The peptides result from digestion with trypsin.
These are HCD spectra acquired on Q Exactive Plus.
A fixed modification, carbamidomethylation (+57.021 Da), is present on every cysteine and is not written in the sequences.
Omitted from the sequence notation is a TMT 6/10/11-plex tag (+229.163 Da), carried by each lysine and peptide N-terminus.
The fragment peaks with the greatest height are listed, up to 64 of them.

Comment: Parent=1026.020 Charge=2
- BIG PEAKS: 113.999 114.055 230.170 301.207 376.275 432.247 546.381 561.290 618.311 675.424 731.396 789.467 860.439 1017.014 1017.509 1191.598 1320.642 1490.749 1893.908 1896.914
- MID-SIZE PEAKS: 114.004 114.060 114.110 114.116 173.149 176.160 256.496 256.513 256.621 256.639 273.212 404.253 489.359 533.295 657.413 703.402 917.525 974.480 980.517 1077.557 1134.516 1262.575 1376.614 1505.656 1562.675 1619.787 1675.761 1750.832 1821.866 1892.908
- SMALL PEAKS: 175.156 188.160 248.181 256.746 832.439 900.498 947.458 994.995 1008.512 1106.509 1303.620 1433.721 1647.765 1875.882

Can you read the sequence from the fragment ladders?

The neutral mass of the precursor (m/z 1026.020, 2+) is 2050.025 Da.

y series (read from the C-terminus; start 19.018, water plus a proton):
y1 376.275: +357.257 = K(+229.16)
y2 489.359: +113.084 = L/I
y3 546.381: +57.022 = G
y4 675.424: +129.043 = E
y5 789.467: +114.043 = N
y6 917.525: +128.058 = Q
y7 1077.557: +160.032 = C(+57.02)
y8 1191.598: +114.041 = N
y9 1320.642: +129.044 = E
y10 1433.721: +113.079 = L/I
y11 1490.749: +57.028 = G
y12 1619.787: +129.038 = E
y13 1750.832: +131.045 = M
Beyond the last y ion, up to the whole peptide (MH+): 300.20 = A with the terminal +229.16

Series: b; read from: N-terminus; start: a proton (1.007):
b1 301.207: +300.200 = A with the terminal +229.16
b2 432.247: +131.040 = M
b3 561.290: +129.043 = E
b4 618.311: +57.021 = G
b5 731.396: +113.085 = L/I
b6 860.439: +129.043 = E
b7 974.480: +114.041 = N
b8 1134.516: +160.036 = C(+57.02)
b9 1262.575: +128.059 = Q
b10 1376.614: +114.039 = N
b11 1505.656: +129.042 = E
b12 1562.675: +57.019 = G
b13 1675.761: +113.086 = L/I
Step from the last b ion to MH+ less water: 357.26 = K(+229.16)

The sequence assigned to this spectrum is AMEGIENCQNEGLK, and its computed mass is 2050.023 Da. The masses do not tell L from I, so that choice is not read from the ladders.

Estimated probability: 99%
Marked peaks: 230.170 cleaved tag, 273.212 a1, 301.207 b1, 376.275 y1, 404.253 a2, 432.247 b2, 489.359 y2, 533.295 a3, 546.381 y3, 561.290 b3, 618.311 b4, 657.413 y4-H2O, 675.424 y4, 703.402 a5, 731.396 b5, 789.467 y5, 832.439 a6, 860.439 b6, 900.498 y6-NH3, 917.525 y6, 974.480 b7, 1017.014 p-H2O(2+), 1017.509 p-NH3(2+), 1077.557 y7, 1134.516 b8, 1191.598 y8, 1262.575 b9, 1303.620 y9-NH3, 1320.642 y9, 1376.614 b10, 1433.721 y10, 1490.749 y11, 1505.656 b11, 1562.675 b12, 1619.787 y12, 1647.765 a13, 1675.761 b13, 1750.832 y13